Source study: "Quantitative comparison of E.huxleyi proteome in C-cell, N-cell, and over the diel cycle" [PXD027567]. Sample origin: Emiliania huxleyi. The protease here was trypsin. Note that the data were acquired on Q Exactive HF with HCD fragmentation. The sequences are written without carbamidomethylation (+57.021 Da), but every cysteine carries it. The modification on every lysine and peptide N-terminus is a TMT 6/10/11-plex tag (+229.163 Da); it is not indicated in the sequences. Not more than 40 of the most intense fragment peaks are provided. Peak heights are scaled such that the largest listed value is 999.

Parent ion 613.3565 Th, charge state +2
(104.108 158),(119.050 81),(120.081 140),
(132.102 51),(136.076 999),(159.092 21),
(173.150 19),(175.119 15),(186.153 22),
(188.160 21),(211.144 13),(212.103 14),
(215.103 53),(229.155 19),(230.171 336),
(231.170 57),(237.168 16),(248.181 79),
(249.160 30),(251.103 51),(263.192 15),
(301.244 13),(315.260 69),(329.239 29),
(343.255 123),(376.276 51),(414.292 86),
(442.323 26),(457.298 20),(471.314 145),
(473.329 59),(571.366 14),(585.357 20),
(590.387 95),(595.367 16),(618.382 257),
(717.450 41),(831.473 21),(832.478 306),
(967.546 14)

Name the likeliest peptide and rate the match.
1. IAGFVDYIV (confidence 99%)

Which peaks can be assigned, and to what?
120.081 [F immonium]; 136.076 [Y immonium]; 215.103 [int VD]; 230.171 [intact tag]; 231.170 [y2]; 315.260 [a1]; 343.255 [b1]; 414.292 [b2]; 471.314 [b3]; 590.387 [a4]; 618.382 [b4]; 717.450 [b5]; 832.478 [b6]

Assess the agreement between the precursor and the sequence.
theoretical_mz=613.3551; error=+2.2 ppm.

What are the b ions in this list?
b1, b2, b3, b4, b5 and b6.

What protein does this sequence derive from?
Uncharacterized protein (EHUX00137_LOCUS35513, A0A7S3TBJ4), residues 189 to 197 (not unique: other genes encoding it, 1).

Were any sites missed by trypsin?
Missed sites: 0.